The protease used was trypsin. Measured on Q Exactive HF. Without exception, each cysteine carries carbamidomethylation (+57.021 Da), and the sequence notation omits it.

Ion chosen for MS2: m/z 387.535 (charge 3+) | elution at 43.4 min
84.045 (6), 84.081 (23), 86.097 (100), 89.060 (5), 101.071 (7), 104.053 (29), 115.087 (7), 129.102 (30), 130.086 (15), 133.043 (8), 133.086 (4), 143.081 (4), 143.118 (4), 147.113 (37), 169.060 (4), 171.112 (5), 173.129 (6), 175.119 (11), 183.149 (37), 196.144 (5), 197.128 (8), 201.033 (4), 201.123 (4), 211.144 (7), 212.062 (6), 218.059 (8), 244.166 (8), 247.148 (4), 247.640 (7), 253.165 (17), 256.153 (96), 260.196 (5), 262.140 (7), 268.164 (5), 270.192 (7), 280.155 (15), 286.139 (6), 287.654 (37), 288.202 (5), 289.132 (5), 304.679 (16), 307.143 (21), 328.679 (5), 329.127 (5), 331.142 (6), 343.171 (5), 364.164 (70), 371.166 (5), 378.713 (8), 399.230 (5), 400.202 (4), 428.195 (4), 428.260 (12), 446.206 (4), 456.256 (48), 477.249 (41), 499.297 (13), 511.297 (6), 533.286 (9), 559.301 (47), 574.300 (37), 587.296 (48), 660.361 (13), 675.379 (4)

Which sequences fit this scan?
  IREGMPIGCK (prob. 0.99)

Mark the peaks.
84.045: imm E-18
84.081: imm K-17
86.097: imm L/I
104.053: imm M
129.102: y1-18
130.086: y1-17
133.043: imm C(cam)
143.118: int(IG-28)
147.113: y1
171.112: int(IG)
183.149: int(PI-28)
211.144: int(PI)
218.059: int(GC)
253.165: b2-17
268.164: int(PIG)
270.192: b2
287.654: y5^2
289.132: y2-18
307.143: y2
331.142: int(IGC)
343.171: int(REG)
364.164: y3
399.230: b3
428.195: int(PIGC)
428.260: a4
446.206: y8^2
456.256: b4
477.249: y4
559.301: a5
574.300: y5
587.296: b5